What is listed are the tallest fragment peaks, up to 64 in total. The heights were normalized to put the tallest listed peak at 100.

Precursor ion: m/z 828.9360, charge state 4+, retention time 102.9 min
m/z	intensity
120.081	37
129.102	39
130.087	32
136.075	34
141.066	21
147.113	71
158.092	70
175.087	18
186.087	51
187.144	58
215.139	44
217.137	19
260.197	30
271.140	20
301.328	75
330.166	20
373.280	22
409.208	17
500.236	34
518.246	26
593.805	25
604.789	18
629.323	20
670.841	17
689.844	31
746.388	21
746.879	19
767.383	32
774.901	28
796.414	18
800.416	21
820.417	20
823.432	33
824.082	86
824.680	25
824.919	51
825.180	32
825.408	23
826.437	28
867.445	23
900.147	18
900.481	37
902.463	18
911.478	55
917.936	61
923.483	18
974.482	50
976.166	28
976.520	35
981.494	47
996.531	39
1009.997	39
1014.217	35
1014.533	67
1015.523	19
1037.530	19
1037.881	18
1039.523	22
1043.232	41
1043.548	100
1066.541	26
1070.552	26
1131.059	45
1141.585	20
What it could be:
#1 NASNDIVRHGGSLGLGLAAMGTARQDVYDLLK (prob. 0.90)
Chemical formula: C141H234N44O46S
Precursor error: +3.1 ppm
Explained intensity: 37%
Bonds covered: 13 of 31
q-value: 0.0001
Protein: 26S proteasome non-ATPase regulatory subunit 1 (Psmd1, Q3TXS7)
Residues: 467-498
Species: Mus musculus
Observed mass: 3311.715 Da
Order taken from the database: N1-A2, N4-I6, V7-S12, M20-D29
Annotation: y1-H2O at 129.10 | y1-NH3 at 130.09 | imm. Y at 136.08 | y1 at 147.11 | a2 at 158.09 | b2 at 186.09 | y3^2+ at 187.14 | y2 at 260.20 | y3 at 373.28 | b12^2+ at 604.79 | b14^2+ at 689.84 | b15^2+ at 746.39 | y13-NH3^2+ at 746.88 | b16^2+ at 774.90 | parent-NH3^4+ at 824.68 | y15^2+ at 826.44 | y26^3+ at 900.15 | y26^3+ iso1 at 900.48 | b19^2+ at 902.46 | y17^2+ at 911.48 | y19^2+ at 996.53 | y29^3+ at 1014.22 | y30^3+ at 1043.23

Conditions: Biological source: Mus musculus. Conditions of this sample: strain: C57BL/10J; extract: SDS lysate, MED FASP LysC and trypsin digest. Protein digestion was performed with trypsin. Measured on Q Exactive HF (HCD).